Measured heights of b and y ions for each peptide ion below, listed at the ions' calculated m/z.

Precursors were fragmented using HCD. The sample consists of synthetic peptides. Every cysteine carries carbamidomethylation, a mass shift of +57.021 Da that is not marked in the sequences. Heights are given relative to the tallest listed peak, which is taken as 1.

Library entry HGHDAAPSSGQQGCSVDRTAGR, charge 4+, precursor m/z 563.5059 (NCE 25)
MZ 175.119 | y 0.01 | assignment y1
MZ 224.090 | y 0.03 | assignment b4 2+
MZ 259.609 | y 0.17 | assignment b5 2+
MZ 280.667 | y 0.01 | assignment y5 2+
MZ 295.128 | y 0.28 | assignment b6 2+
MZ 343.654 | y 0.05 | assignment b7 2+
MZ 387.170 | y 0.05 | assignment b8 2+
MZ 430.686 | y 0.02 | assignment b9 2+
MZ 445.546 | y 0.01 | assignment y12 3+
MZ 447.173 | y 0.01 | assignment b4
MZ 459.197 | y 0.02 | assignment b10 2+
MZ 464.553 | y 0.01 | assignment y13 3+
MZ 493.564 | y 0.04 | assignment y14 3+
MZ 511.246 | y 0.01 | assignment y9 2+
MZ 518.211 | y 0.06 | assignment b5
MZ 523.226 | y 0.05 | assignment b11 2+
MZ 539.757 | y 0.15 | assignment y10 2+
MZ 554.925 | y 1.00 | assignment y16 3+
MZ 578.604 | y 0.06 | assignment y17 3+
MZ 587.255 | y 0.04 | assignment b12 2+
MZ 589.248 | y 0.48 | assignment b6
MZ 603.786 | y 0.15 | assignment y11 2+
MZ 667.815 | y 0.08 | assignment y12 2+
MZ 696.326 | y 0.12 | assignment y13 2+
MZ 705.319 | y 0.01 | assignment y21 3+
MZ 739.842 | y 0.12 | assignment y14 2+
MZ 773.333 | y 0.02 | assignment b8
MZ 783.358 | y 0.14 | assignment y15 2+
MZ 831.884 | y 0.28 | assignment y16 2+
MZ 860.365 | y 0.01 | assignment b9
MZ 867.403 | y 0.02 | assignment y17 2+
MZ 917.386 | y 0.01 | assignment b10

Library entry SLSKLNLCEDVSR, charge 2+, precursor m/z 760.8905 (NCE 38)
MZ 175.119 | y 0.21 | assignment y1
MZ 201.123 | y 0.28 | assignment b2
MZ 262.151 | y 0.12 | assignment y2
MZ 288.155 | y 0.07 | assignment b3
MZ 361.219 | y 0.50 | assignment y3
MZ 416.250 | y 0.02 | assignment b4
MZ 476.246 | y 0.18 | assignment y4
MZ 529.334 | y 0.15 | assignment b5
MZ 605.289 | y 0.12 | assignment y5
MZ 617.316 | y 0.07 | assignment y10 2+
MZ 643.377 | y 0.02 | assignment b6
MZ 660.832 | y 0.02 | assignment y11 2+
MZ 765.320 | y 0.45 | assignment y6
MZ 878.404 | y 0.38 | assignment y7
MZ 992.447 | y 1.00 | assignment y8
MZ 1105.531 | y 0.84 | assignment y9
MZ 1233.626 | y 0.10 | assignment y10
MZ 1320.658 | y 0.18 | assignment y11

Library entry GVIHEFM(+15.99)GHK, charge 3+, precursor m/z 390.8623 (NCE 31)
MZ 147.113 | y 0.16 | assignment y1
MZ 157.097 | y 0.17 | assignment b2
MZ 284.172 | y 0.09 | assignment y2
MZ 318.152 | y 0.02 | assignment y5 2+
MZ 341.193 | y 0.16 | assignment y3
MZ 382.673 | y 0.01 | assignment y6 2+
MZ 407.240 | y 0.03 | assignment b4
MZ 451.203 | y 1.00 | assignment y7 2+
MZ 488.229 | y 0.07 | assignment y4
MZ 507.745 | y 0.30 | assignment y8 2+
MZ 512.737 | y 0.01 | assignment b9 2+
MZ 557.279 | y 0.01 | assignment y9 2+
MZ 635.297 | y 0.15 | assignment y5
MZ 764.340 | y 0.35 | assignment y6
MZ 887.408 | y 0.01 | assignment b8
MZ 901.398 | y 0.04 | assignment y7

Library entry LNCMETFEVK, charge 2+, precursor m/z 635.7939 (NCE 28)
MZ 147.113 | y 0.14 | assignment y1
MZ 228.134 | y 0.40 | assignment b2
MZ 246.181 | y 0.21 | assignment y2
MZ 375.224 | y 0.09 | assignment y3
MZ 388.165 | y 0.26 | assignment b3
MZ 519.205 | y 0.01 | assignment b4
MZ 522.230 | y 0.20 | assignment y8 2+
MZ 522.292 | y 0.10 | assignment y4
MZ 579.252 | y 0.18 | assignment y9 2+
MZ 623.340 | y 0.32 | assignment y5
MZ 648.248 | y 0.01 | assignment b5
MZ 749.296 | y 0.01 | assignment b6
MZ 752.383 | y 0.61 | assignment y6
MZ 883.423 | y 0.61 | assignment y7
MZ 1043.454 | y 1.00 | assignment y8
MZ 1157.497 | y 0.24 | assignment y9

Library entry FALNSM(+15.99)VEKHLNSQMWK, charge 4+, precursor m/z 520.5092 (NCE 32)
MZ 147.113 | y 0.63 | assignment y1
MZ 219.113 | y 1.00 | assignment b2
MZ 332.197 | y 0.05 | assignment b3
MZ 333.192 | y 0.49 | assignment y2
MZ 446.240 | y 0.05 | assignment b4
MZ 453.729 | y 0.04 | assignment y7 2+
MZ 464.233 | y 0.27 | assignment y3
MZ 516.255 | y 0.06 | assignment y12 3+
MZ 522.258 | y 0.33 | assignment y8 2+
MZ 539.268 | y 0.10 | assignment b14 3+
MZ 545.266 | y 0.36 | assignment y13 3+
MZ 583.280 | y 0.60 | assignment y14 3+
MZ 586.306 | y 0.34 | assignment y9 2+
MZ 587.290 | y 0.09 | assignment b10 2+
MZ 592.291 | y 0.09 | assignment y4
MZ 620.975 | y 0.83 | assignment y15 3+
MZ 644.654 | y 0.51 | assignment y16 3+
MZ 644.975 | y 0.47 | assignment b16 3+
MZ 650.827 | y 0.41 | assignment y10 2+
MZ 679.323 | y 0.32 | assignment y5
MZ 700.361 | y 0.54 | assignment y11 2+
MZ 700.853 | y 0.36 | assignment b12 2+
MZ 773.879 | y 0.28 | assignment y12 2+
MZ 779.376 | y 0.06 | assignment b7
MZ 793.366 | y 0.54 | assignment y6
MZ 808.398 | y 0.12 | assignment b14 2+
MZ 817.395 | y 0.92 | assignment y13 2+
MZ 874.416 | y 0.91 | assignment y14 2+
MZ 906.450 | y 0.26 | assignment y7
MZ 1043.509 | y 0.31 | assignment y8
MZ 1171.604 | y 0.06 | assignment y9
MZ 1399.715 | y 0.05 | assignment y11
MZ 1400.699 | y 0.03 | assignment b12

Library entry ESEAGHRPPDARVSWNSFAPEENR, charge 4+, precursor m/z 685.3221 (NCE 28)
MZ 175.119 | y 0.03 | assignment y1
MZ 217.082 | y 0.04 | assignment b2
MZ 289.162 | y 0.10 | assignment y2
MZ 322.654 | y 0.59 | assignment y5 2+
MZ 346.124 | y 0.03 | assignment b3
MZ 358.172 | y 0.08 | assignment y6 2+
MZ 384.175 | y 0.01 | assignment b7 2+
MZ 418.204 | y 0.07 | assignment y3
MZ 538.741 | y 0.01 | assignment b10 2+
MZ 547.247 | y 0.09 | assignment y4
MZ 597.284 | y 0.04 | assignment b16 3+
MZ 626.294 | y 0.12 | assignment b17 3+
MZ 644.300 | y 1.00 | assignment y5
MZ 657.982 | y 0.03 | assignment y17 3+
MZ 668.799 | y 0.01 | assignment y11 2+
MZ 675.317 | y 0.05 | assignment b18 3+
MZ 698.996 | y 0.05 | assignment b19 3+
MZ 710.016 | y 0.07 | assignment y18 3+
MZ 715.337 | y 0.31 | assignment y6
MZ 731.347 | y 0.03 | assignment b20 3+
MZ 755.702 | y 0.09 | assignment y19 3+
MZ 767.343 | y 0.02 | assignment b7
MZ 774.709 | y 0.25 | assignment y20 3+
MZ 798.388 | y 0.26 | assignment y21 3+
MZ 817.375 | y 0.01 | assignment b22 3+
MZ 831.903 | y 0.13 | assignment y14 2+
MZ 838.400 | y 0.01 | assignment b15 2+
MZ 841.402 | y 0.21 | assignment y22 3+
MZ 862.405 | y 0.09 | assignment y7
MZ 864.396 | y 0.02 | assignment b8
MZ 870.413 | y 0.10 | assignment y23 3+
MZ 895.422 | y 0.05 | assignment b16 2+
MZ 937.943 | y 0.01 | assignment y16 2+
MZ 938.938 | y 0.14 | assignment b17 2+
MZ 949.437 | y 0.03 | assignment y8
MZ 986.469 | y 0.05 | assignment y17 2+
MZ 1012.472 | y 0.08 | assignment b18 2+
MZ 1047.991 | y 0.09 | assignment b19 2+
MZ 1076.476 | y 0.02 | assignment b10

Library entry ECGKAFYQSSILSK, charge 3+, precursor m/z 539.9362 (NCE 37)
MZ 147.113 | y 0.33 | assignment y1
MZ 234.145 | y 1.00 | assignment y2
MZ 290.081 | y 0.06 | assignment b2
MZ 347.229 | y 0.69 | assignment y3
MZ 428.687 | y 0.01 | assignment b7 2+
MZ 460.313 | y 0.19 | assignment y4
MZ 475.197 | y 0.02 | assignment b4
MZ 546.234 | y 0.04 | assignment b5
MZ 547.345 | y 0.27 | assignment y5
MZ 634.377 | y 0.61 | assignment y6
MZ 664.864 | y 0.02 | assignment y12 2+
MZ 693.302 | y 0.05 | assignment b6
MZ 744.879 | y 0.01 | assignment y13 2+
MZ 762.436 | y 0.13 | assignment y7
MZ 856.366 | y 0.03 | assignment b7
MZ 925.499 | y 0.07 | assignment y8
MZ 1072.567 | y 0.04 | assignment y9
MZ 1143.604 | y 0.04 | assignment y10

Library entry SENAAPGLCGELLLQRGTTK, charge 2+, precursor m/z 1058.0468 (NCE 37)
MZ 147.113 | y 0.08 | assignment y1
MZ 217.082 | y 0.37 | assignment b2
MZ 331.125 | y 0.56 | assignment b3
MZ 402.162 | y 0.67 | assignment b4
MZ 473.199 | y 0.14 | assignment b5
MZ 688.372 | y 0.14 | assignment y12 2+
MZ 690.389 | y 0.17 | assignment y6
MZ 803.473 | y 0.35 | assignment y7
MZ 821.951 | y 0.42 | assignment y15 2+
MZ 916.557 | y 0.26 | assignment y8
MZ 1215.706 | y 0.35 | assignment y11
MZ 1375.736 | y 0.34 | assignment y12
MZ 1545.842 | y 0.13 | assignment y14
MZ 1642.895 | y 1.00 | assignment y15

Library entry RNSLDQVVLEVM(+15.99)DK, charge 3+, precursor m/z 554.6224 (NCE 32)
MZ 147.113 | y 0.06 | assignment y1
MZ 236.137 | y 0.02 | assignment b4 2+
MZ 262.140 | y 0.05 | assignment y2
MZ 271.151 | y 0.03 | assignment b2
MZ 293.651 | y 0.06 | assignment b5 2+
MZ 357.680 | y 0.08 | assignment b6 2+
MZ 358.183 | y 0.06 | assignment b3
MZ 375.689 | y 0.07 | assignment y6 2+
MZ 407.214 | y 0.09 | assignment b7 2+
MZ 409.175 | y 0.15 | assignment y3
MZ 456.749 | y 0.02 | assignment b8 2+
MZ 471.267 | y 0.14 | assignment b4
MZ 508.244 | y 0.22 | assignment y4
MZ 586.294 | y 0.42 | assignment b5
MZ 637.286 | y 0.42 | assignment y5
MZ 696.358 | y 0.01 | assignment y12 2+
MZ 714.353 | y 1.00 | assignment b6
MZ 750.370 | y 0.65 | assignment y6
MZ 813.421 | y 0.59 | assignment b7
MZ 849.439 | y 0.34 | assignment y7
MZ 912.490 | y 0.18 | assignment b8
MZ 948.507 | y 0.06 | assignment y8
MZ 1025.574 | y 0.01 | assignment b9

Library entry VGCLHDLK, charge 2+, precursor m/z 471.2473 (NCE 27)
MZ 147.113 | y 0.34 | assignment y1
MZ 157.097 | y 0.17 | assignment b2
MZ 260.197 | y 0.86 | assignment y2
MZ 317.128 | y 0.29 | assignment b3
MZ 341.652 | y 0.02 | assignment b6 2+
MZ 375.224 | y 0.20 | assignment y3
MZ 393.202 | y 0.32 | assignment y6 2+
MZ 421.713 | y 0.76 | assignment y7 2+
MZ 430.212 | y 0.03 | assignment b4
MZ 512.283 | y 0.37 | assignment y4
MZ 567.271 | y 0.10 | assignment b5
MZ 625.367 | y 0.30 | assignment y5
MZ 682.298 | y 0.75 | assignment b6
MZ 785.397 | y 0.32 | assignment y6
MZ 795.382 | y 0.17 | assignment b7
MZ 842.419 | y 1.00 | assignment y7